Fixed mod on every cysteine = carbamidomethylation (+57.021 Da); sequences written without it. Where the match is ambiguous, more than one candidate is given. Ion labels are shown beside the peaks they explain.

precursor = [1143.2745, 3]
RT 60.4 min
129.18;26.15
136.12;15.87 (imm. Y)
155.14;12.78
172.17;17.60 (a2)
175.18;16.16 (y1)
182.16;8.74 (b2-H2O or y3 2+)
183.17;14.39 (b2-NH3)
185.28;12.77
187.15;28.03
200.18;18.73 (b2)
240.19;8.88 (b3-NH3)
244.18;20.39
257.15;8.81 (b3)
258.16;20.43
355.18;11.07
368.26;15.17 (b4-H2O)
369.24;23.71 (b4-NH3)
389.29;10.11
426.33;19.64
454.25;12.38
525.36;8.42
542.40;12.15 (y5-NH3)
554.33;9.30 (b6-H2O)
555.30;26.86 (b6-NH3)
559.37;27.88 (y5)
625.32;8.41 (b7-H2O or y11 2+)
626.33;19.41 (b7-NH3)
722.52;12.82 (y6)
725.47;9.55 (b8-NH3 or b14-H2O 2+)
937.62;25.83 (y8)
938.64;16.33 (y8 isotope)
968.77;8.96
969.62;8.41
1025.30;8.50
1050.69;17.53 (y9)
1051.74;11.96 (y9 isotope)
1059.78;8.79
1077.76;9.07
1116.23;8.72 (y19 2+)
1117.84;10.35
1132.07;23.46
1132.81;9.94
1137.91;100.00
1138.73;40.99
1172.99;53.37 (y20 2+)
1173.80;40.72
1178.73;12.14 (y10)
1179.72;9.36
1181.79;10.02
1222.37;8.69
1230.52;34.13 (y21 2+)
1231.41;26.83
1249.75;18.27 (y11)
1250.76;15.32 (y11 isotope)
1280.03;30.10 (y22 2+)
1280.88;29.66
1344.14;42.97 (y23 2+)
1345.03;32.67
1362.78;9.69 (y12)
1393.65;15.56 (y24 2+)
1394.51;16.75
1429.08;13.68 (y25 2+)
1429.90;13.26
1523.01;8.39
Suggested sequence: QAGEGEAVKVDLNRPMKEILAQLSQYPVSTR
ID confidence: 99%
Mods: none; Molecular formula: C148H247N43O48S; Theoretical neutral mass: 3426.7929 Da; Matched intensity: 50%; Bonds covered: 17 of 30; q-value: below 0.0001; From protein: Fumarate hydratase class I, anaerobic (fumB, P14407); Location: 352-382; Species: Escherichia coli; Neutral mass: 3426.802 Da; Order taken from the database: Q1-A2, E4-E6, N13-I19, S24-Q25, P27-T30

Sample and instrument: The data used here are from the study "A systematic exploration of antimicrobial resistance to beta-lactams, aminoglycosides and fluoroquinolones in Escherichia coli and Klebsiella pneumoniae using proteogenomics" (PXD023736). The sample was taken from Escherichia coli. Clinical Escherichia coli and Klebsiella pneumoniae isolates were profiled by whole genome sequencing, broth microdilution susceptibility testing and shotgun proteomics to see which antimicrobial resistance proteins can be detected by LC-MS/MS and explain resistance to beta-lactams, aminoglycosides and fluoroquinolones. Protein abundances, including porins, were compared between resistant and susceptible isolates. Overnight Mueller-Hinton II broth cultures pelleted; lysis in deoxycholate buffer with heat and sonication, reduction, alkylation, acetone precipitation, trypsin digestion; nano-LC C18 90-min gradient, Orbitrap Fusion Lumos DDA, HCD with ion trap MS/MS. Experimental condition: material: cell pellet; medium: Mueller-Hinton II broth; time: overnight culture. enzyme=trypsin. The spectra come from Orbitrap Fusion Lumos, and fragmentation was by HCD. MS2 resolution: low (0.5 m/z tolerance).